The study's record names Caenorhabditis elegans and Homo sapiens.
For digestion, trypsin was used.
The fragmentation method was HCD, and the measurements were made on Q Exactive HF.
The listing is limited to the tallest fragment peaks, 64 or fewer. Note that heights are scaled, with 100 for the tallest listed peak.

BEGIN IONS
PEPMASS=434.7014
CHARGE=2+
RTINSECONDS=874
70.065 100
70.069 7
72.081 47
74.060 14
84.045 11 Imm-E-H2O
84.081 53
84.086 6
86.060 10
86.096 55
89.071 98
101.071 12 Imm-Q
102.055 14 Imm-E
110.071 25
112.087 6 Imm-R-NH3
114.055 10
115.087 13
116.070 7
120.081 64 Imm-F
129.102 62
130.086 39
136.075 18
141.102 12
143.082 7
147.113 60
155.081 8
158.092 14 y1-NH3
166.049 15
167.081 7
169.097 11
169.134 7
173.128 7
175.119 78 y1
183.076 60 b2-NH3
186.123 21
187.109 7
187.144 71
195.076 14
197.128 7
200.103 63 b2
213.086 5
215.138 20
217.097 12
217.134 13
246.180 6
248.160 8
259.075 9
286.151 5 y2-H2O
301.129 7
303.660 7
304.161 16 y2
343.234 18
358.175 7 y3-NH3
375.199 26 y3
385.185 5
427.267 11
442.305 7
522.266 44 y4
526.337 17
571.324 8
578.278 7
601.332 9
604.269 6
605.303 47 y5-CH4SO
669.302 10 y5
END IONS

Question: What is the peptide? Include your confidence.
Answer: AQM(+15.99)FAER [99%]

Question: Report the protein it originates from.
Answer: Probable ATP-dependent RNA helicase DDX27 (DDX27, Q96GQ7, Homo sapiens), residues 676 to 682.